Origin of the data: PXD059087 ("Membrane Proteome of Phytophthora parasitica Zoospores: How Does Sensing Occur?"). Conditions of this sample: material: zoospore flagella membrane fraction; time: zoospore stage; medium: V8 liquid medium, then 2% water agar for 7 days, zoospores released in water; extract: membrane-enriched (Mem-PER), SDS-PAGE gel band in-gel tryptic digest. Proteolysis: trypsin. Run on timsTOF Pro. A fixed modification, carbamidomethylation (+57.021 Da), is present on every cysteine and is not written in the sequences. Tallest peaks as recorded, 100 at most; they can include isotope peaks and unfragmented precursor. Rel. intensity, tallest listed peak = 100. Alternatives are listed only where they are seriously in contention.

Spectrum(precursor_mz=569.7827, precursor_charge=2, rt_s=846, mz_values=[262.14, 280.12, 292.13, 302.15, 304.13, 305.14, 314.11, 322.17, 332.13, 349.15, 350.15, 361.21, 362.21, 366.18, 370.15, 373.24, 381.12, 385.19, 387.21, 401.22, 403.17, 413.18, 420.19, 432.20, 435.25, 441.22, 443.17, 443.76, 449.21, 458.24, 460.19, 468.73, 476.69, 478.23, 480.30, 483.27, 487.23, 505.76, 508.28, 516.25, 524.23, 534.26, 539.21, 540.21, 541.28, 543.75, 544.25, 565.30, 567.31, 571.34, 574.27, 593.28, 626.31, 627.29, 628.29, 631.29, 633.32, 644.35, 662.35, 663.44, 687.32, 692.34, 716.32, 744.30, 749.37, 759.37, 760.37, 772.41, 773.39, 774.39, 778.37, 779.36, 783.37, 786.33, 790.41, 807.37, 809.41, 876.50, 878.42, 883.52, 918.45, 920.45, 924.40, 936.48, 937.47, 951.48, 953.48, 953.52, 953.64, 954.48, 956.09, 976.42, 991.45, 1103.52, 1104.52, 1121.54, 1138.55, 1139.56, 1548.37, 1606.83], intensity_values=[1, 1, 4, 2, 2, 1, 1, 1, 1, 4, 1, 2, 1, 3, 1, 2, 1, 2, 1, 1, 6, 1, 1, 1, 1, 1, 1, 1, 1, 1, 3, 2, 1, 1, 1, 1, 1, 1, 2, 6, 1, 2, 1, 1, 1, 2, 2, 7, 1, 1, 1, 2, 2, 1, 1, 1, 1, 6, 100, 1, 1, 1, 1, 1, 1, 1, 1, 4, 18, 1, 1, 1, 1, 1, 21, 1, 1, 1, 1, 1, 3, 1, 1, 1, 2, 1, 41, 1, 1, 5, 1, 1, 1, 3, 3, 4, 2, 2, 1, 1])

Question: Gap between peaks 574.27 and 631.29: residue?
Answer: The spacing comes out at 57.02. That corresponds to glycine (G), residue mass 57.02.

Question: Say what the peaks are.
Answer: y2 at 262.14; int(QY) at 292.13; int(PGF) at 302.15; b3-NH3 at 332.13; b3 at 349.15; y3 at 361.21; y3 M+1 at 362.21; int(QYQ) at 420.19; b4-NH3 at 460.19; y8-NH3²⁺ at 468.73; y4 at 508.28; int(PGFVD) at 516.25; y9²⁺ at 541.28; y5 at 565.30; b5 at 574.27; b6 at 631.29; y6-H2O at 644.35; y6 at 662.35; y7-H2O at 772.41; y7-NH3 at 773.39; y7-NH3 M+1 at 774.39; b7 at 778.37; y7 at 790.41; y8 at 953.48; y8 M+1 at 954.48; precursor at 1138.55; precursor M+1 at 1139.56

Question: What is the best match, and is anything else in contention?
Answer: GQYQPGFVDK [99%]

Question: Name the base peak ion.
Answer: You are looking at y6 at m/z 662.35, which corresponds to the last 6 residues (PGFVDK), charge 1+.

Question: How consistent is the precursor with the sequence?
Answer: The deviation from the calculated m/z of 569.7800 is +4.7 ppm.

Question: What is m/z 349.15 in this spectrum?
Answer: It is b3 at m/z 349.15: the first 3 residues (GQY), charge 1+.